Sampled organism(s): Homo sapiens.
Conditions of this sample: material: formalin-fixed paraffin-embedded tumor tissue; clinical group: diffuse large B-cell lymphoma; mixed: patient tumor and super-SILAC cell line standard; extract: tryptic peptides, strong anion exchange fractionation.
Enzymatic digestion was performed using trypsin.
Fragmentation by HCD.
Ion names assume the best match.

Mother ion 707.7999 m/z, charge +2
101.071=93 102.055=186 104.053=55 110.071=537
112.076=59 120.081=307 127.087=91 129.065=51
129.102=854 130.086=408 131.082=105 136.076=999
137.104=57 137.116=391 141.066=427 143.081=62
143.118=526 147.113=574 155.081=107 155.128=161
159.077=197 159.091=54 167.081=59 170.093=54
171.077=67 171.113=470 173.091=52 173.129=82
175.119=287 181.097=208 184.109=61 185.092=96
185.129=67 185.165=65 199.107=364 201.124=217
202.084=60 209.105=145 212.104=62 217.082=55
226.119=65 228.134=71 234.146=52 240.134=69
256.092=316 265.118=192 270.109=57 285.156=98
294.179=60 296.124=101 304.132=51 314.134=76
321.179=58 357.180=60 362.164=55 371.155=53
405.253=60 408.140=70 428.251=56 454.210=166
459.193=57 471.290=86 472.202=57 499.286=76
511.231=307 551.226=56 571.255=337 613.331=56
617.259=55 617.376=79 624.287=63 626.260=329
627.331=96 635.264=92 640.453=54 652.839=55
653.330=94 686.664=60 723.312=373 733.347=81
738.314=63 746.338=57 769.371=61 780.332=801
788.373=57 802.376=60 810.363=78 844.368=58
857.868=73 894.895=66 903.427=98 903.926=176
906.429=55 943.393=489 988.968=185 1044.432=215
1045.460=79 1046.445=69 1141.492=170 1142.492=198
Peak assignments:
147.113	y1
294.179	y2
454.210	y3
511.231	y4
626.260	y5
723.312	y6
362.164	y6^2
780.332	y7
943.393	y8
1044.432	y9
1141.492	y10
571.255	y10^2
159.077	b2
371.155	b4
472.202	b5
635.264	b6
129.102	y1-H2O
130.086	y1-NH3
141.066	b2-H2O
256.092	b3-H2O
617.259	b6-H2O
131.082	a2
127.087	GP-CO internal
155.081	GP internal
171.113	PT-CO internal
181.097	PT-H2O internal
199.107	PT internal
217.082	TD internal
265.118	TY internal
270.109	GPN(deam) internal
296.124	TDP-H2O internal
314.134	TDP internal
120.081	imm(F)
136.076	imm(Y)
1142.492	y10 iso1
Call: GTDPTYGPN(deam)GC(cam)FK
Confidence in the match: confident, 99%
Mods: deamidation on N9 and carbamidomethylation on C11; Chemical formula: C61H87N15O22S; Matched intensity: 60%; Cleavages seen: 11 of 12; Neutral mass: 1413.585 Da